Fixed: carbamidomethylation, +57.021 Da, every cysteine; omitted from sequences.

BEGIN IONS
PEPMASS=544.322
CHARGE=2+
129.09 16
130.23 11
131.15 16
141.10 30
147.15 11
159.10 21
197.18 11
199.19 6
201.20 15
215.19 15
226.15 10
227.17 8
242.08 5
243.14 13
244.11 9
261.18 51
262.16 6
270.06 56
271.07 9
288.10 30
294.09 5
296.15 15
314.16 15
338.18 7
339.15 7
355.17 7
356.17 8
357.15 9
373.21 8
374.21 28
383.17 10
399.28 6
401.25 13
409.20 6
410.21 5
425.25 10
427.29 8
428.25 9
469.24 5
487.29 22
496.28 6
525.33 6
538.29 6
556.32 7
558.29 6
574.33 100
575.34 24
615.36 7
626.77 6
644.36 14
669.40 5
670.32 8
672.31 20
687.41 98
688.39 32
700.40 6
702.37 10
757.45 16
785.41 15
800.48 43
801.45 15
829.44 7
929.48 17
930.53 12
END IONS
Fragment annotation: 147.15 y1 +K | 261.18 y2 +N | 374.21 y3 +L | 487.29 y4 +L | 574.33 y5 +S | 687.41 y6 +L | 800.48 y7 +I | 929.48 y8 +E | 159.10 b2 +GT | 288.10 b3 +E | 401.25 b4 +I | 129.09 y1-H2O | 243.14 y2-H2O | 356.17 y3-H2O | 357.15 y3-NH3 | 469.24 y4-H2O | 556.32 y5-H2O | 669.40 y6-H2O | 670.32 y6-NH3 | 141.10 b2-H2O | 270.06 b3-H2O | 383.17 b4-H2O | 496.28 b5-H2O | 131.15 a2 | 373.21 a4 | 575.34 y5 M+1 | 688.39 y6 M+1 | 801.45 y7 M+1 | 930.53 y8 M+1
Match: GTEILSLLNK, 99%
Molecular formula: C48H86N12O16
Explained intensity: 69%
Bonds covered: 8 of 9
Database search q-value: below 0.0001
Protein: Ribosome-binding factor A (rbfA, Q110L1)
Location: 104-113
Taxon: Trichodesmium erythraeum
Neutral mass: 1086.629 Da

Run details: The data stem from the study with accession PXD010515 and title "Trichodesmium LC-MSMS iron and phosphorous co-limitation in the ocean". The sample is from Trichodesmium erythraeum IMS101. Experimental condition: strain: IMS101. The protein sample was treated with trypsin for digestion. The instrument was Orbitrap Fusion. Fragment masses are of low resolution, good to about 0.5 m/z.